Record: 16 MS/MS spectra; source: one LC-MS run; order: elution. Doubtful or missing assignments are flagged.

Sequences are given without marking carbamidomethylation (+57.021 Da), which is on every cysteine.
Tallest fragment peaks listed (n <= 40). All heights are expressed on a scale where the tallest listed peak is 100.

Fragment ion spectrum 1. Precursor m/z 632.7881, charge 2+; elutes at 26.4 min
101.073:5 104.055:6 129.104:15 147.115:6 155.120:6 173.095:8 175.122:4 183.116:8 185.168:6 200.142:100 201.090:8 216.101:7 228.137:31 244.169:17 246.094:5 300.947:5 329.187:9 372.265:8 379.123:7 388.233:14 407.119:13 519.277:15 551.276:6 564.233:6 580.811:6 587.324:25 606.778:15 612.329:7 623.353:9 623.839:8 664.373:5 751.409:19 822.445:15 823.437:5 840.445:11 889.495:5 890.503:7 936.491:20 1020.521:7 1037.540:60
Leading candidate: none found

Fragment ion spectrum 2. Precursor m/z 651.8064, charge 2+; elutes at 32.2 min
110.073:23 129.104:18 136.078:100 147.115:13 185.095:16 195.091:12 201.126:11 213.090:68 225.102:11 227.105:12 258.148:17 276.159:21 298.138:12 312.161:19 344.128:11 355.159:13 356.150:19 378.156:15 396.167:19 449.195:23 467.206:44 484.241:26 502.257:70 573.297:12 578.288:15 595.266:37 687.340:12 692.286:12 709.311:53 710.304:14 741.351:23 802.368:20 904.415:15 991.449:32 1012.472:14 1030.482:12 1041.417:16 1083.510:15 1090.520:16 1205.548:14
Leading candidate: unknown

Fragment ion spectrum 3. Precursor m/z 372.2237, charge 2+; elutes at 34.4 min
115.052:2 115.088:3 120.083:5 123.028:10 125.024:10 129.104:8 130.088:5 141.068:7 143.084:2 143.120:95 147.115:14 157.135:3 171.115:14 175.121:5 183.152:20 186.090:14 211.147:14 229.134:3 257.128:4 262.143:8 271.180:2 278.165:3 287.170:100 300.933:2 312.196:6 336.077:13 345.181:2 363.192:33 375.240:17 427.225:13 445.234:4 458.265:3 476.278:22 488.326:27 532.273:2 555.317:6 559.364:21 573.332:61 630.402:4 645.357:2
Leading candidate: GIPLTDK, 0.90
Elemental formula: C33H58N8O11; Backbone bonds with an ion: 5 of 6; Protein: Ribosomal RNA small subunit methyltransferase G (rsmG, A0AAW9JVH6); Organism: Carnobacterium maltaromaticum; Order not shown by the fragments: G1-I2
Explained peaks:
115.052 2 none
115.088 3 none
120.083 5 none
123.028 10 none
125.024 10 none
129.104 8 y(1)-H2O
130.088 5 y(1)-NH3
141.068 7 none
143.084 2 none
143.120 95 a(2)
147.115 14 y(1)
157.135 3 none
171.115 14 b(2)
175.121 5 none
183.152 20 int IP-CO
186.090 14 none
211.147 14 int IP
229.134 3 none
257.128 4 none
262.143 8 y(2)
271.180 2 none
278.165 3 y(5)-H2O 2+
287.170 100 y(5) 2+
300.933 2 none
312.196 6 int PLT
336.077 13 none
345.181 2 y(3)-H2O
363.192 33 y(3)
375.240 17 none
427.225 13 int PLTD
445.234 4 none
458.265 3 y(4)-H2O
476.278 22 y(4)
488.326 27 none
532.273 2 none
555.317 6 y(5)-H2O
559.364 21 none
573.332 61 y(5)
630.402 4 none
645.357 2 none

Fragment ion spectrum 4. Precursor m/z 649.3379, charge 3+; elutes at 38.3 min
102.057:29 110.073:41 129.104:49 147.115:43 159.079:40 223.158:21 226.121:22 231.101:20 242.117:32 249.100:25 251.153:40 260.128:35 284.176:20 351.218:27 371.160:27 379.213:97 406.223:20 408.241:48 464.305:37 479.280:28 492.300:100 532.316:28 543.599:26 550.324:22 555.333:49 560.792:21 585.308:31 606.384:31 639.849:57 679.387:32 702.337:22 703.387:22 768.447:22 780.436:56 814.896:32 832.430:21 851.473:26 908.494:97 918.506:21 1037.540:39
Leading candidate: not identified

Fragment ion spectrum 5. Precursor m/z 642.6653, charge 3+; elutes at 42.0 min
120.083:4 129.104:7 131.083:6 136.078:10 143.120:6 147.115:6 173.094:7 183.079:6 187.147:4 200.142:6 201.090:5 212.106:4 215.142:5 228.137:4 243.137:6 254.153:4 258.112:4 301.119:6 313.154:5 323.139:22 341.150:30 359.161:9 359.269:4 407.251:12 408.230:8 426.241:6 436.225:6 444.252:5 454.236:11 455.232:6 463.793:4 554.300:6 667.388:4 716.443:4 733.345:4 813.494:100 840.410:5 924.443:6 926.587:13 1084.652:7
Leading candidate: IEGLHEQLADSESQLEK, 0.30
Explained peaks:
120.083 4 none
129.104 7 none
131.083 6 none
136.078 10 none
143.120 6 none
147.115 6 y(1)
173.094 7 none
183.079 6 none
187.147 4 none
200.142 6 none
201.090 5 none
212.106 4 none
215.142 5 a(2)
228.137 4 none
243.137 6 b(2)
254.153 4 none
258.112 4 none
301.119 6 none
313.154 5 none
323.139 22 none
341.150 30 none
359.161 9 none
359.269 4 none
407.251 12 none
408.230 8 none
426.241 6 none
436.225 6 none
444.252 5 none
454.236 11 none
455.232 6 none
463.793 4 none
554.300 6 none
667.388 4 none
716.443 4 none
733.345 4 none
813.494 100 none
840.410 5 none
924.443 6 none
926.587 13 none
1084.652 7 none

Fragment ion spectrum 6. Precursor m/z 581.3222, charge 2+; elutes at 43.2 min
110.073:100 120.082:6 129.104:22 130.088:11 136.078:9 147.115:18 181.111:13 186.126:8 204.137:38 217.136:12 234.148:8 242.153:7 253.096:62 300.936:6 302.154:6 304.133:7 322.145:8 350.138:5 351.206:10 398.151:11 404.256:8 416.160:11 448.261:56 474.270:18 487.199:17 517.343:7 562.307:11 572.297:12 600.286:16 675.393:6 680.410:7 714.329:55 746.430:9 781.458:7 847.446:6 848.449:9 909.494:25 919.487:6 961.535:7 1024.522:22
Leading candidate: not identified

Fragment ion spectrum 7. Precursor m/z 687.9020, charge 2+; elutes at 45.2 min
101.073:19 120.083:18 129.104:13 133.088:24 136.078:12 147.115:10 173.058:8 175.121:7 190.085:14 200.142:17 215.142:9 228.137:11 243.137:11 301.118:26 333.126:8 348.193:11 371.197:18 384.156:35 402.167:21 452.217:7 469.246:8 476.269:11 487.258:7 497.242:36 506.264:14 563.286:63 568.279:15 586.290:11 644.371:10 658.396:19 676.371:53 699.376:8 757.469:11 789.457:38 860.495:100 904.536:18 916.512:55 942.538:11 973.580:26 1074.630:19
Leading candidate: unknown

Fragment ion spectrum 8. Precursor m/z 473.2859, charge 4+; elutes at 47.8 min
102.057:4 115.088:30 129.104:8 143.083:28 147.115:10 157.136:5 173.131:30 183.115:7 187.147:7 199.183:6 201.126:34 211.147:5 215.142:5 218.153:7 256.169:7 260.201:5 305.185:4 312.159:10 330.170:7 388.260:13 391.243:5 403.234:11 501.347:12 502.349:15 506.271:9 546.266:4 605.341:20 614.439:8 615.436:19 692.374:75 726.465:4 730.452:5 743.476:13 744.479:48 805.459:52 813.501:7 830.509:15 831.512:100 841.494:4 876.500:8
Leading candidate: no reliable match

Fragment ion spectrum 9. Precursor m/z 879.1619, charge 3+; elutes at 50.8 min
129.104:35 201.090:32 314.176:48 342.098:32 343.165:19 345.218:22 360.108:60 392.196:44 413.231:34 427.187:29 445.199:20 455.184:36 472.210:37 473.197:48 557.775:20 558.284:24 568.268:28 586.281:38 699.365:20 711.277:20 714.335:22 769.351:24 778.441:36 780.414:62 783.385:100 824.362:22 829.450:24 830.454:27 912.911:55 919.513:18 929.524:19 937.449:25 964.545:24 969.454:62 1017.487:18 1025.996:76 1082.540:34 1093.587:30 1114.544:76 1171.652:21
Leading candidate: unknown

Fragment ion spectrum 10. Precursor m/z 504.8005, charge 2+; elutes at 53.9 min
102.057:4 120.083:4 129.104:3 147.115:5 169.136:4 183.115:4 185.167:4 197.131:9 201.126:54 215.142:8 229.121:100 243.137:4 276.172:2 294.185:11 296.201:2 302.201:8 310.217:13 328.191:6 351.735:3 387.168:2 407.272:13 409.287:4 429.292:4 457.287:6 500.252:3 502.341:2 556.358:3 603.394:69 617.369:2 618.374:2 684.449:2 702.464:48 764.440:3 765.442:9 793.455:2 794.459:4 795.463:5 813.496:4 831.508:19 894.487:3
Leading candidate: none found

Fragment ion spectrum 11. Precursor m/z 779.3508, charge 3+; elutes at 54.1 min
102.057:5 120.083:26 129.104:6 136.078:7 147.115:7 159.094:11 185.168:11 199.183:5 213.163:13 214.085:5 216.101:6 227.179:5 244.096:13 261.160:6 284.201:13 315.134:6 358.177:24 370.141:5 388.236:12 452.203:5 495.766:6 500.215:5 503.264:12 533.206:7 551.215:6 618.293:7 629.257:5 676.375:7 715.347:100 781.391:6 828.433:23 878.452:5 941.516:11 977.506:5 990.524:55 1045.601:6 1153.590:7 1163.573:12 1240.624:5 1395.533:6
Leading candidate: unknown

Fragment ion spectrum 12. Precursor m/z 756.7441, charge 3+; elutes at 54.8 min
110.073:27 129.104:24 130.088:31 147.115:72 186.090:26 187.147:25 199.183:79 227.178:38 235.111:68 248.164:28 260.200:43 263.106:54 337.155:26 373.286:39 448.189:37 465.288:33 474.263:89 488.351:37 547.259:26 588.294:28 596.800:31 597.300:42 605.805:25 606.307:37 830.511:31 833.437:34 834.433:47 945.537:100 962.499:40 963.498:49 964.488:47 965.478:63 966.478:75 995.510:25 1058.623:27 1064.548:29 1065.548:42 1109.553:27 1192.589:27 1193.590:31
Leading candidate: unidentified

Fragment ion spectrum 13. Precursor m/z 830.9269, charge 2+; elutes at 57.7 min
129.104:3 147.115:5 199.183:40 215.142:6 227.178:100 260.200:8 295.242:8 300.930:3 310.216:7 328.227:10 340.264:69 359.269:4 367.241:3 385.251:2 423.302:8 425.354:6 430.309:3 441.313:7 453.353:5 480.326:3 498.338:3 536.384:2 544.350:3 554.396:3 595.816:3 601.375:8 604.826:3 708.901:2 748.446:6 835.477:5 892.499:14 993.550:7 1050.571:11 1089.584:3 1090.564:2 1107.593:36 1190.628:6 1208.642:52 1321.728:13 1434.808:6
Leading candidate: unassigned

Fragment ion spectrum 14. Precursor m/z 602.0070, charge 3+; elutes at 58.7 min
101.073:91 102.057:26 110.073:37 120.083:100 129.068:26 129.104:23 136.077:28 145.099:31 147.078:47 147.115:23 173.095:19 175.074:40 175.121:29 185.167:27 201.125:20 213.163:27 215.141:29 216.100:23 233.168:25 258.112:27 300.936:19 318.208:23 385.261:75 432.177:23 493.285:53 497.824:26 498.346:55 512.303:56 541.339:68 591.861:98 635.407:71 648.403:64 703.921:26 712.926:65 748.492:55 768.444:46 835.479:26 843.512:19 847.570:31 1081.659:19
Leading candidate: no peptide assigned

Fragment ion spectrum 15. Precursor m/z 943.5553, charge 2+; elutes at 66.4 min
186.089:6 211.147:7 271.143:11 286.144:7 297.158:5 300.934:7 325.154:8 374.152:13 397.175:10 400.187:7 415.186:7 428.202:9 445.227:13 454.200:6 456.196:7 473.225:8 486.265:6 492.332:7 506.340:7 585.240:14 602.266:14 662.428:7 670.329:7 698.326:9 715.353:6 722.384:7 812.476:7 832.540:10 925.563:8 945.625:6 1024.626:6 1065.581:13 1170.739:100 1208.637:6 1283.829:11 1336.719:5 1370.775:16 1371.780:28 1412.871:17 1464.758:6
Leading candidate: not identified

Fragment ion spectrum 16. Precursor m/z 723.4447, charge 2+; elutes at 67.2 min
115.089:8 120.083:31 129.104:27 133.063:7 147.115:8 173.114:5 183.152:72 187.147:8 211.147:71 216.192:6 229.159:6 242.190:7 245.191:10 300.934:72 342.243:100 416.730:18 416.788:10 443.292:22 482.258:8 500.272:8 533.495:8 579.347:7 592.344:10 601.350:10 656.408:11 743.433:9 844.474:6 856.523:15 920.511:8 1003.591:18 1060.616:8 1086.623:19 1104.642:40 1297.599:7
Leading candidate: IKETLASLFTPIL, 0.99
Elemental formula: C69H116N14O19; Backbone bonds with an ion: 7 of 12; Protein: Cardiolipin synthase (cls, A0AAW9K3Y1); Organism: Carnobacterium maltaromaticum; Order not shown by the fragments: I1-K2, E3-A6
Explained peaks:
115.089 8 none
120.083 31 F immonium
129.104 27 none
133.063 7 none
147.115 8 none
173.114 5 none
183.152 72 int PI-CO
187.147 8 none
211.147 71 int PI
216.192 6 none
229.159 6 none
242.190 7 b(2)
245.191 10 y(2)
300.934 72 none
342.243 100 y(3)
416.730 18 none
416.788 10 none
443.292 22 y(4)
482.258 8 none
500.272 8 none
533.495 8 none
579.347 7 none
592.344 10 b(11)-H2O 2+
601.350 10 b(11) 2+
656.408 11 b(6)
743.433 9 b(7)
844.474 6 none
856.523 15 b(8)
920.511 8 none
1003.591 18 b(9)
1060.616 8 none
1086.623 19 b(10)-H2O
1104.642 40 b(10)
1297.599 7 none

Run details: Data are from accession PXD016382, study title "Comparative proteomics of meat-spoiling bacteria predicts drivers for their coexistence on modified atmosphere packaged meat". Conditions of this sample: material: bacterial cells; medium: meat simulation medium; time: exponential growth phase. Protein cleavage by trypsin. Tandem mass spectra were obtained on Q Exactive HF-X by means of HCD fragmentation.